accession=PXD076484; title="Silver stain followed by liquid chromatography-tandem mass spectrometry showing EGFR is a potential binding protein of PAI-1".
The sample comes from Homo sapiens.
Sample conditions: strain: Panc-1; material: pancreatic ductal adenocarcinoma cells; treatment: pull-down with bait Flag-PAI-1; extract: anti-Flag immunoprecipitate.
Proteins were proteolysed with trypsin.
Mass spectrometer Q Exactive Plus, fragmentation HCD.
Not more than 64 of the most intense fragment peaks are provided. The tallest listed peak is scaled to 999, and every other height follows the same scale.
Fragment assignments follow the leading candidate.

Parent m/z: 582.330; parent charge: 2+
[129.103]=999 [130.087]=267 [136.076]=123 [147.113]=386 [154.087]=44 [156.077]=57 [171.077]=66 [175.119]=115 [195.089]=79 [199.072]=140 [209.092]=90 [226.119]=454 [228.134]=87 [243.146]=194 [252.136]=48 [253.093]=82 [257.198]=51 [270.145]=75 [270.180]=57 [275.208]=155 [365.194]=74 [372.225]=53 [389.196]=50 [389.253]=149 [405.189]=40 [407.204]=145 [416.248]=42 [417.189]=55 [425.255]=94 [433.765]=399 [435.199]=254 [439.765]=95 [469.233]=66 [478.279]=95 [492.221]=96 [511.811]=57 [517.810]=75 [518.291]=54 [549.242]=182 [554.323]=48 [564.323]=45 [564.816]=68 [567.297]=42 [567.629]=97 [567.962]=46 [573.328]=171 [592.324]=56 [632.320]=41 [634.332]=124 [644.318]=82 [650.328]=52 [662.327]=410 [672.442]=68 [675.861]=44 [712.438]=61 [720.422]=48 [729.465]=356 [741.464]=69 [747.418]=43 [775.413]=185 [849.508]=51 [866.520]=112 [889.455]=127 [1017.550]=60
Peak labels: 147.113 (y1); 275.208 (y2); 672.442 (y6); 729.465 (y7); 435.199 (b3); 492.221 (b4); 549.242 (b5); 662.327 (b6); 889.455 (b8); 1017.550 (b9); 129.103 (y1-H2O); 130.087 (y1-NH3); 257.198 (y2-H2O); 712.438 (y7-NH3); 417.189 (b3-H2O); 644.318 (b6-H2O); 407.204 (a3); 634.332 (a6); 573.328 (parent-H2O++); 228.134 (internal-GGI); 136.076 (immonium Y)
Match: RDYGGINLKK
Estimated probability: 45%
Other candidates: RDYGGINKLK 25%